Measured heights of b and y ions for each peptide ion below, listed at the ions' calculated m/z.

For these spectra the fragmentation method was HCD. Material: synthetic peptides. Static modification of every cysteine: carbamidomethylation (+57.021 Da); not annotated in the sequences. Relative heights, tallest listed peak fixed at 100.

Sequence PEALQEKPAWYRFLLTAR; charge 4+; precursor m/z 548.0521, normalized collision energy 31
175.119 9 y1+
227.103 10 b2+
298.140 11 b3+
411.224 6 b4+
460.288 1 y4+
465.263 13 y11+++
482.759 12 b9++
507.961 2 y12+++
520.306 3 y8++
593.662 1 y14+++
613.346 10 y9++
631.356 8 y15+++
648.864 11 y10++
655.035 22 y16+++
668.325 5 b6+
697.391 100 y11++
698.049 21 y17+++
720.440 2 y6+
761.438 9 y12++
796.420 3 b7+
825.959 9 y13++
865.457 2 b14++
889.989 6 y14++
964.510 6 b9+

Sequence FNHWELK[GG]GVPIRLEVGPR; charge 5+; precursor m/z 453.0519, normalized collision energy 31
175.119 2 y1+
272.172 3 y2+
329.193 5 y3+
346.214 12 y9+++
357.653 2 b5++
399.178 4 b3+
413.748 3 y7++
428.262 4 y4+
470.290 10 y8++
518.817 100 y9++
535.264 1 b7++
563.775 1 b8++
585.257 2 b4+
596.862 6 y11++
670.388 2 y6+
714.299 7 b5+
827.383 4 b6+

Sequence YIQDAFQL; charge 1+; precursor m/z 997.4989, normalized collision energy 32
260.160 35 y2+
277.155 72 b2+
405.213 60 b3+
407.229 13 y3+
520.240 100 b4+
591.277 70 b5+
721.352 11 y6+
738.346 21 b6+
866.404 7 b7+

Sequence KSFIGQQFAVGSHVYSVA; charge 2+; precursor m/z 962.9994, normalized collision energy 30
189.123 5 y2+
216.134 5 b2+
276.155 2 y3+
363.203 6 b3+
439.219 4 y4+
476.287 17 b4+
504.269 4 b9++
533.308 3 b5+
553.803 2 b10++
625.830 2 b12++
661.367 7 b6+
675.346 9 y6+
694.359 100 b13++
743.894 76 b14++
762.378 4 y7+
789.425 9 b7+
819.400 16 y8+
825.425 50 b15++
855.436 3 y16++
868.941 38 b16++
918.468 24 y9+
936.494 8 b8+
989.505 9 y10+
1007.531 15 b9+
1106.599 21 b10+
1136.573 5 y11+
1163.621 5 b11+
1250.653 22 b12+
1264.632 2 y12+
1387.712 5 b13+
1449.712 4 y14+

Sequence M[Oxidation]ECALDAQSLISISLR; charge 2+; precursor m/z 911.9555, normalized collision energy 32
175.119 12 y1+
277.085 30 b2+
288.203 6 y2+
375.235 38 y3+
437.116 54 b3+
488.319 12 y4+
508.153 31 b4+
575.351 59 y5+
621.237 9 b5+
688.435 29 y6+
736.264 9 b6+
801.519 16 y7+
807.301 4 b7+
888.551 49 y8+
935.360 2 b8+
1016.610 41 y9+
1022.392 3 b9+
1087.647 64 y10+
1135.476 1 b10+
1202.674 100 y11+
1315.758 50 y12+
1386.795 35 y13+
1546.826 17 y14+
1675.868 1 y15+

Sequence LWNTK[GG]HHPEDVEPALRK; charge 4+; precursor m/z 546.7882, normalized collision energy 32
147.113 4 y1+
292.698 51 y5++
300.171 16 b2+
303.214 3 y2+
385.212 1 y10+++
414.214 3 b3+
416.298 15 y3+
458.218 7 b10+++
487.335 25 y4+
516.262 3 b7++
557.297 2 y13+++
577.314 15 y10++
584.388 100 y5+
590.285 5 b14+++
590.980 8 y14+++
628.994 28 y15+++
645.844 3 y11++
680.013 3 b16+++
686.823 43 b10++
691.020 15 y16+++
713.430 10 y6+
736.357 41 b11++
800.879 28 b12++
812.499 3 y7+
835.442 5 y13++
885.966 4 y14++
894.458 2 b6+
927.526 5 y8+
942.987 2 y15++
1031.517 5 b7+
1153.621 6 y10+

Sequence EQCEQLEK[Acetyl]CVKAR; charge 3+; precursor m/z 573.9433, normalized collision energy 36
175.119 33 y1+
246.156 35 y2+
258.108 21 b2+
317.179 14 y5++
374.251 50 y3+
402.231 55 y6++
418.139 41 b3+
466.753 40 y7++
473.319 35 y4+
523.295 54 y8++
587.324 14 y9++
633.350 100 y5+
651.845 21 y10++
731.861 27 y11++
803.456 78 y6+
932.498 86 y7+
1045.582 53 y8+
1173.641 17 y9+

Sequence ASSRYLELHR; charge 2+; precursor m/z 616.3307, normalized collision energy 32
159.076 5 b2+
175.119 100 y1+
312.178 11 y2+
402.210 13 b4+
404.203 1 b7++
415.730 2 y6++
425.262 36 y3+
493.780 3 y7++
529.275 10 b9++
537.296 9 y8++
554.305 15 y4+
565.273 3 b5+
580.812 3 y9++
667.389 14 y5+
678.357 3 b6+
807.400 40 b7+
830.452 29 y6+
920.484 25 b8+
986.553 1 y7+
1057.542 47 b9+